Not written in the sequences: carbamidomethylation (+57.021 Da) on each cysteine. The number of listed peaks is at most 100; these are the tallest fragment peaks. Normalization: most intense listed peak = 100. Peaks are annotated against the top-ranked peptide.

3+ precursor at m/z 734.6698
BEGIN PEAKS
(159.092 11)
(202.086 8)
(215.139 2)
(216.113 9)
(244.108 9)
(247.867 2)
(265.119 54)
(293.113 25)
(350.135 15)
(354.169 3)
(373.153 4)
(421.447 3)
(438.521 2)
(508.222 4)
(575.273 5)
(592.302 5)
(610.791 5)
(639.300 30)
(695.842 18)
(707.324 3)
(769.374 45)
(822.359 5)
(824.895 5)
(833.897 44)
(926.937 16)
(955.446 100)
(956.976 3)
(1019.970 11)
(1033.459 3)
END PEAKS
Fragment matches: 159.092: Imm-W; 216.113: internal GW-CO; 244.108: internal GW; 265.119: a2+; 293.113: b2+; 350.135: b3+; 354.169: y5++; 373.153: internal EGW; 575.273: y9++; 592.302: y4+; 610.791: y10++; 639.300: y11++; 695.842: y12++; 707.324: y5+; 769.374: y13++; 822.359: y6+; 824.895: y14-H2O++; 833.897: y14++; 926.937: y15++; 955.446: y16++; 1019.970: y17++
Top hit: YEGWEFLGAVLDDDRTCR
Certainty: 0.99
Precursor mass error: +1.3 ppm
Neutral mass: 2200.988 Da

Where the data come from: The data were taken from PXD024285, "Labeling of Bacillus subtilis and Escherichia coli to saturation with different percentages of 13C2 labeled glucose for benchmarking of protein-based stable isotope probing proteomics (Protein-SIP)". The study's record names Escherichia coli and Bacillus subtilis subsp. subtilis 6051-HGW. The sample: strain: ATCC 6051; material: cells; medium: Bacillus minimal medium with glucose; treatment: glucose-2-13C labeling; dose: 0% 13C2 glucose (natural abundance). Digestion enzyme: trypsin. Setup: Q Exactive Plus, HCD.